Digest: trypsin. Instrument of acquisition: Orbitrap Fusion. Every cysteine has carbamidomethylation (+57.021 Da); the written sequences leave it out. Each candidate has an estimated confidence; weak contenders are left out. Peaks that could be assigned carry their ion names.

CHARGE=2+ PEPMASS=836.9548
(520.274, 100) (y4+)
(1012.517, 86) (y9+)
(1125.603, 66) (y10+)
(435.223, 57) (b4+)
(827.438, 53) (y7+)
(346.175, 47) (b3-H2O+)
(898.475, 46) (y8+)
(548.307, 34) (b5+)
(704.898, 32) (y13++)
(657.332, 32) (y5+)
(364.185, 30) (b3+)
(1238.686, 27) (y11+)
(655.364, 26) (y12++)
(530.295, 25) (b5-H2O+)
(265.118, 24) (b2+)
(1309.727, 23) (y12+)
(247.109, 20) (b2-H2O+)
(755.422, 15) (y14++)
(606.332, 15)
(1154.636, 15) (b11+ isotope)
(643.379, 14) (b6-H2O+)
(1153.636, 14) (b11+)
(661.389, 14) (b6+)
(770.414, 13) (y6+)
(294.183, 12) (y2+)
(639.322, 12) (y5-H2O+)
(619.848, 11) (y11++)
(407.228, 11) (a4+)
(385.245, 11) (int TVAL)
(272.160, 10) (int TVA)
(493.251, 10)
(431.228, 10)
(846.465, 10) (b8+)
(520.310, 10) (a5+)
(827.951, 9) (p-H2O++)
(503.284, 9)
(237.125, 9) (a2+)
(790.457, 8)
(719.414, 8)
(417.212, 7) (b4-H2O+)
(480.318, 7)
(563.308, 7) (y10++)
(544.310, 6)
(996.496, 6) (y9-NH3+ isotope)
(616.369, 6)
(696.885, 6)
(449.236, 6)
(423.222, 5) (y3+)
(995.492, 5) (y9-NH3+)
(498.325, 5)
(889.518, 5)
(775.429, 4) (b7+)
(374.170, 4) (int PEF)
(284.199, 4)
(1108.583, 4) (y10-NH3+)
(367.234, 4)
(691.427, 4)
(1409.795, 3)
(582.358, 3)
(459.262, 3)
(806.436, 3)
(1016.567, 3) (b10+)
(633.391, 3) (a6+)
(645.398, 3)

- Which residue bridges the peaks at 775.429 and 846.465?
  Gap of 71.036 observed, consistent with residue mass 71.037 for alanine (A).

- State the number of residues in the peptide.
  Peptide length = 15 residues.

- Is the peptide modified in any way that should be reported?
  No, none.

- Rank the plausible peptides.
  {"YTVALLNAGLHPEFK": "99%"}

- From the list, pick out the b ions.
  b2, b3, b4, b5, b6, b7, b8, b10 and b11.

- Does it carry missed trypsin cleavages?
  Missed sites: 0.